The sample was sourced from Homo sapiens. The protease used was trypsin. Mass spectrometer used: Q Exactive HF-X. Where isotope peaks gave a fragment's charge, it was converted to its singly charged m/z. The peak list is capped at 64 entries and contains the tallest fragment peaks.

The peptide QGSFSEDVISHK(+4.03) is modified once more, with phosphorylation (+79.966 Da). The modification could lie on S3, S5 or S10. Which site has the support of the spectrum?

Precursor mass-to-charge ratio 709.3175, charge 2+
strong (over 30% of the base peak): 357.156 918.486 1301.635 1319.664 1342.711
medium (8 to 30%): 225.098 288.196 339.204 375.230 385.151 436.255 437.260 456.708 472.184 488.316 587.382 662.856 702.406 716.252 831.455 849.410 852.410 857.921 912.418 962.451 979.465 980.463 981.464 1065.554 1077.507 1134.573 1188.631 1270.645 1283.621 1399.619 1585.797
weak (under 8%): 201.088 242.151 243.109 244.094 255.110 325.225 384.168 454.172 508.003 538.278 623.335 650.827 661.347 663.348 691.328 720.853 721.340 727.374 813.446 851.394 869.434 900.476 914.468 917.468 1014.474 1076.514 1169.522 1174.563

The signal assigned to y8 at 918.486 and y9 at 1065.554 is compatible with S3 and not with S5. A modification at S3 accounts for y3 at 375.230, y7 at 831.455 and y8 at 918.486, whereas one at S10 does not. QGS(+79.97)FSEDVISHK(+4.03), with S3 as the site.

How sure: 0.99
Interpreted peaks:
ion	m/z
y2	288.20
y3	375.23
y4	488.32
y5	587.38
y6	702.41
y7	831.46
y8	918.49
y9	1065.55
y7-H2O	813.45
y8-H2O	900.48
y10-H3PO4	1134.57
b3-H3PO4	255.11
b11-H3PO4	1169.52